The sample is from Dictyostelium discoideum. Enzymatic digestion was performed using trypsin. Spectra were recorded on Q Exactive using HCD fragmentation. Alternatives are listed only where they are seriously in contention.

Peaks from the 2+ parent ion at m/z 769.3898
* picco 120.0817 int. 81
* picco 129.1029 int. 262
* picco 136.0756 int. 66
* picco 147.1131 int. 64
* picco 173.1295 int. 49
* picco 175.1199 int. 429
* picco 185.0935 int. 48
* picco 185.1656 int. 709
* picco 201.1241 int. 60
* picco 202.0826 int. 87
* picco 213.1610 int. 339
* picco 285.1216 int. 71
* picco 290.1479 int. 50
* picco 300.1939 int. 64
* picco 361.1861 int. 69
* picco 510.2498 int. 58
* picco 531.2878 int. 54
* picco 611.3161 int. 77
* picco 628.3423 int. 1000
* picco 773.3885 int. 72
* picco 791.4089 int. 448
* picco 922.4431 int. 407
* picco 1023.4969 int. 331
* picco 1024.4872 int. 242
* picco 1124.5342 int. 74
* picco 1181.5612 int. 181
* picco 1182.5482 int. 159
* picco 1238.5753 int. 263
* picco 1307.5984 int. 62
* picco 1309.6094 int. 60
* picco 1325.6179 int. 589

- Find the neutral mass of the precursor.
  Computed: 1536.765 Da. Method: (m/z − 1.00728) × 2.

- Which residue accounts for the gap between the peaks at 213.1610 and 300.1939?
  The peaks are 87.0329 apart, matching serine (S) with residue mass 87.0320.

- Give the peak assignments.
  {"y1 +R": 175.1199, "y2 +D": 290.1479, "y3 +A": 361.1861, "y5 +GI": 531.2878, "y6 +P": 628.3423, "y8 +M[Oxidation]F": 922.4431, "y9 +T": 1023.4969, "y10 +T": 1124.5342, "y11 +G": 1181.5612, "y12 +G": 1238.5753, "y13 +S": 1325.6179, "b2 +VL": 213.1610, "b3 +S": 300.1939, "y6-NH3": 611.3161, "y13-H2O": 1307.5984, "a2": 185.1656, "internal LS-CO": 173.1295, "internal LS": 201.1241, "internal SGG": 202.0826, "F immonium": 120.0817}

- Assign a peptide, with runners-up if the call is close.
  VLSGGTTM[Oxidation]FPGIADR 99%